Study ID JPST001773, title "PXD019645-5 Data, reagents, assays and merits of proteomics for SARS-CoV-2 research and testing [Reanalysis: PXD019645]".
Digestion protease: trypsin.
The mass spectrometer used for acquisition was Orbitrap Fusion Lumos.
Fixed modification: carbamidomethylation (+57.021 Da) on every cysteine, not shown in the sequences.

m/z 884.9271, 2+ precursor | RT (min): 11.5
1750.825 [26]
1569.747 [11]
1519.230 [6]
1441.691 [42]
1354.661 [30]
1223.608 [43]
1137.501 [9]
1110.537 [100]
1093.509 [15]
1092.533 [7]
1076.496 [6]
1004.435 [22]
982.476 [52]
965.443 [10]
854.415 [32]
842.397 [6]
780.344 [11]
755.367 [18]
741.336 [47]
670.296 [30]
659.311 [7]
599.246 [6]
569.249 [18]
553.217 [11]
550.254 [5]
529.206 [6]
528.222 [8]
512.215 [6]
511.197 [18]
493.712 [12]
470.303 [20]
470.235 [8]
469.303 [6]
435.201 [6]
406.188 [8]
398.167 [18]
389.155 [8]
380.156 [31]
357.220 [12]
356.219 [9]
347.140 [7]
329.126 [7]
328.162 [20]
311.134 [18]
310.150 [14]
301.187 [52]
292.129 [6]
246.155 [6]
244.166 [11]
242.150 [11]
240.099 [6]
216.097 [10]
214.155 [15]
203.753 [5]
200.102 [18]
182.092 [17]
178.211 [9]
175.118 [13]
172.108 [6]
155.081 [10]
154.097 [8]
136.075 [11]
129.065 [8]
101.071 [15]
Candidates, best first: {"QAQSMIQQLATYCAR": 0.99}
Intensity explained: 65% | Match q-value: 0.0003 | Measured neutral mass: 1767.840 Da
Peak labels: 1110.537 is y9, 982.476 is y8, 741.336 is y6, 1223.608 is y10, 1441.691 is y12, 854.415 is y7, 1354.661 is y11, 670.296 is y5, 328.162 is b3, 398.167 is b4-NH3, 311.134 is b3-NH3, 569.249 is y4, 200.102 is b2, 182.092 is b2-H2O, 101.071 is a1, 1093.509 is y9-NH3, 214.155 is internal IQ-CO, 310.150 is b3-H2O, 175.118 is y1, 136.075 is imm(Y), 242.150 is internal IQ, 1569.747 is y13, 965.443 is y8-NH3, 216.097 is internal QS, 406.188 is y3, 389.155 is y3-NH3, 528.222 is b5-H2O, 1092.533 is y9-H2O, 659.311 is b6, 347.140 is internal QSM, 329.126 is internal QSM-H2O, 529.206 is b5-NH3, 172.108 is a2, 246.155 is y2